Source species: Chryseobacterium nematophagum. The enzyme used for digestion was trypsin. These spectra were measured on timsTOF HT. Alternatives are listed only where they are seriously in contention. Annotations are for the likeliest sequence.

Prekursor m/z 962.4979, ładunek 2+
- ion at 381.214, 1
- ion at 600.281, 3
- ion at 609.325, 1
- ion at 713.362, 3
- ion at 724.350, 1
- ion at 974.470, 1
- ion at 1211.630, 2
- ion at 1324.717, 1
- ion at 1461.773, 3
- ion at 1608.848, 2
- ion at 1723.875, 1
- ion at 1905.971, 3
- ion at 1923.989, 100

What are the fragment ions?
y3 (381.214); b5 (600.281); y5 (609.325); b6 (713.362); y6 (724.350); b8 (974.470); y10 (1211.630); y11 (1324.717); y12 (1461.773); y13 (1608.848); y14 (1723.875); precursor (1923.989)

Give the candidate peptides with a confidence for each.
LSDFHINFILDDISFK
ID confidence: 99%

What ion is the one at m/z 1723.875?
m/z 1723.875: y14, the last 14 residues (DFHINFILDDISFK), charge 1+.

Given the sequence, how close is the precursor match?
Expected m/z 962.4962; deviation +1.8 ppm.